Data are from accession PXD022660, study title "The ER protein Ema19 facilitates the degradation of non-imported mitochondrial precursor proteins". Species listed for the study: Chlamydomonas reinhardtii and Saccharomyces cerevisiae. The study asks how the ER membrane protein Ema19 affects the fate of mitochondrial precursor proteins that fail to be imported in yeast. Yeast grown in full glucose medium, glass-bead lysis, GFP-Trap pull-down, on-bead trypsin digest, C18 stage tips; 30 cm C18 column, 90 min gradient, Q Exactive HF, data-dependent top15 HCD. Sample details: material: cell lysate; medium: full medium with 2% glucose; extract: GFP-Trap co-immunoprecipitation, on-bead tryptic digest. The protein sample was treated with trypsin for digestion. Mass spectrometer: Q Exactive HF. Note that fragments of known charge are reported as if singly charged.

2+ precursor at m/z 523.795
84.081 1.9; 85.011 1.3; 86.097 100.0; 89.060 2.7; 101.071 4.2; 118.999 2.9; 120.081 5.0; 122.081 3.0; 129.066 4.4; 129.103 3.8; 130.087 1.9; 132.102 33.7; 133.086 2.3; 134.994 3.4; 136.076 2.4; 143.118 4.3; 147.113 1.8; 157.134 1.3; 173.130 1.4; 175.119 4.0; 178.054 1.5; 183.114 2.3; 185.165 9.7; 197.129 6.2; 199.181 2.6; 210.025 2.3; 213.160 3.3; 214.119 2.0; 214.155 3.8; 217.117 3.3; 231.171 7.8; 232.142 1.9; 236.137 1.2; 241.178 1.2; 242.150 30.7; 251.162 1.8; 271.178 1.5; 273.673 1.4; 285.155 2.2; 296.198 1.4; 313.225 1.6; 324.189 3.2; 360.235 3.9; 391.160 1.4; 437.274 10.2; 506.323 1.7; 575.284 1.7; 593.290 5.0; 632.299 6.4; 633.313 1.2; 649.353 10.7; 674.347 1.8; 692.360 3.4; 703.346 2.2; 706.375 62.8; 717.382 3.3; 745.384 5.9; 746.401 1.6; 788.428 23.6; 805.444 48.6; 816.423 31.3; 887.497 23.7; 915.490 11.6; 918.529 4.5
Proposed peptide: QIVCILVCR
Match confidence: 65%
Close rivals: QIVICLVCR (confidence 25%)
The order of two neighbouring residues is in doubt.
Peak annotations, assuming the first: imm L/I 86.097, a1 101.071, y1 175.119, internal-IV-28 185.165, internal-IV 213.160, a2 214.155, b2 242.150, a3 313.225, b3-17 324.189, y6 706.375, y7 805.444, y8 918.529